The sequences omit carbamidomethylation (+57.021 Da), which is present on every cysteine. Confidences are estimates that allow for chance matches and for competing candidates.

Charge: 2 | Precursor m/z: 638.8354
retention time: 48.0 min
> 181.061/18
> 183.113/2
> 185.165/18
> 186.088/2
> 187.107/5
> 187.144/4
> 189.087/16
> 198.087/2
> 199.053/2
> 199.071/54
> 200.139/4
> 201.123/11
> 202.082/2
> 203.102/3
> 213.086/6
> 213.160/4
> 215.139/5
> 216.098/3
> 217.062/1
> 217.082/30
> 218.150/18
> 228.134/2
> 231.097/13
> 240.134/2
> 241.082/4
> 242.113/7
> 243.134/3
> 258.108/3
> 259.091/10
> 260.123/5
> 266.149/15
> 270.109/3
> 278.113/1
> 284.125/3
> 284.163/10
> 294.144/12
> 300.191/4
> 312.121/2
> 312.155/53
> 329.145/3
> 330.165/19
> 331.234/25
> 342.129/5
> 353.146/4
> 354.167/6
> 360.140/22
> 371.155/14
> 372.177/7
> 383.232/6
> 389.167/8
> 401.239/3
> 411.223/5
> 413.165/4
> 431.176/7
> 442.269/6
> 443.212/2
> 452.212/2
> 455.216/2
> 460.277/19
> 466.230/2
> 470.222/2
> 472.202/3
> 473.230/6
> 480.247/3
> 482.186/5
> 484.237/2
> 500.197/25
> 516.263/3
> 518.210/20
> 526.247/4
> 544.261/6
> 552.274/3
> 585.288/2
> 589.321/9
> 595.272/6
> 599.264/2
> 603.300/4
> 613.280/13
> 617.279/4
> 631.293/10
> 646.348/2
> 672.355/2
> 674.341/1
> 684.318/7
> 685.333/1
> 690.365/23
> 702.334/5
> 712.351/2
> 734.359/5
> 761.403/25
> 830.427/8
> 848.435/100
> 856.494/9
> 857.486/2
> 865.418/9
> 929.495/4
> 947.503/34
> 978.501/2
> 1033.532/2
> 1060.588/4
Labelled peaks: 185.165 (int LV-CO), 187.107 (int VS), 189.087 (a2), 199.071 (b2-H2O), 200.139 (y2-H2O), 201.123 (y2-NH3), 203.102 (int TE-CO), 213.086 (int TE-H2O), 213.160 (int LV), 215.139 (int EL-CO), 217.082 (b2), 218.150 (y2), 231.097 (int TE), 241.082 (int EE-H2O), 242.113 (int SAT-H2O), 243.134 (int EL), 259.091 (int EE), 260.123 (int SAT), 300.191 (int SLV), 312.155 (b3-H2O), 330.165 (b3), 331.234 (y3), 342.129 (int TEE-H2O), 354.167 (int EEL-H2O), 360.140 (int TEE), 372.177 (int EEL), 389.167 (int SATE), 411.223 (b4-H2O), 431.176 (int ATEE), 442.269 (y4-H2O), 443.212 (int EELA), 460.277 (y4), 516.263 (b5), 589.321 (y5), 672.355 (y6-H2O), 690.365 (y6), 761.403 (y7), 830.427 (y8-H2O), 848.435 (y8), 929.495 (y9-H2O), 947.503 (y9), 1060.588 (y10)
Leading candidate: ESLVSATEELAK - 0.99
Formula: C54H93N13O22
From protein: Eukaryotic translation initiation factor 5B (LMXM_32_2740, E9B4B4)
Location: 273-284
Protein's organism: Leishmania mexicana
Observed mass: 1275.656 Da
Stretches of unproven order: E1-S2, A11-K12

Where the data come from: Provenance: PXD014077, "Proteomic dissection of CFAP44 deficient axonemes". Species sampled: Leishmania mexicana MHOM/GT/2001/U1103. Recorded for this sample: strain: MHOM/GT/2001/U1103 Cas9 T7; material: flagellar skeletons (axonemes) of promastigotes; genotype: parental (Cas9 T7); extract: detergent- and salt-insoluble flagellar skeleton fraction. Peptides were produced with trypsin as the protease. Mass spectrometer Q Exactive, fragmentation HCD.